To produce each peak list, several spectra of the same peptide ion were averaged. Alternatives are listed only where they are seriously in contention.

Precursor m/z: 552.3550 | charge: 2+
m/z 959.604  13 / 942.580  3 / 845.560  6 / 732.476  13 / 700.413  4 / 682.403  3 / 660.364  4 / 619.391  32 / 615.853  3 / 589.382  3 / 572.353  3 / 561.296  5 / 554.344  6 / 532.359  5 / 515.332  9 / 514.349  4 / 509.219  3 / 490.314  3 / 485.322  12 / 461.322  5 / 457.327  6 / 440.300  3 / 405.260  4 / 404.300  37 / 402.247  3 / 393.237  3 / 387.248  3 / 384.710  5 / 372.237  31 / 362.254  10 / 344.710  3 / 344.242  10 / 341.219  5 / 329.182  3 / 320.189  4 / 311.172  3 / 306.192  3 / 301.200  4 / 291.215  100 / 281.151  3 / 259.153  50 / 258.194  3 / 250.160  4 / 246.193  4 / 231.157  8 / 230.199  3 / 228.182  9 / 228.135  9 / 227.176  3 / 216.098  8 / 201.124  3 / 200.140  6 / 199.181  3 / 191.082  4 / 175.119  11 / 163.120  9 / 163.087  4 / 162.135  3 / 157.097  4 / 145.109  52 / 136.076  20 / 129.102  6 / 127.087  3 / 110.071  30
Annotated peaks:
291.215 y1
404.300 y2
532.359 y3
619.391 y4
732.476 y5
845.560 y6
259.153 b1
372.237 b2
485.322 b3
572.353 b4
700.413 b5
514.349 y3-H2O
515.332 y3-NH3
554.344 b4-H2O
682.403 b5-H2O
231.157 a1
344.242 a2
457.327 a3
199.181 internal-LL-CO
201.124 internal-LS
216.098 internal-SQ
227.176 internal-LL
311.172 internal-LSQ-H2O
329.182 internal-LSQ
145.109 cleaved tag
Rank 1: [+144.1021]-NLLSQIK[+144.1021] 0.99
Modifications: an iTRAQ 4-plex tag on the N-terminus and an iTRAQ 4-plex tag on K7 | Bonds covered: 6 of 6 | Protein match: ATPase ASNA1 homolog (PFD0725c, Q8I1T8) | Organism: Plasmodium falciparum | Stretches of unproven order: none

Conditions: The sample is from Plasmodium falciparum. Ions fragmented via HCD.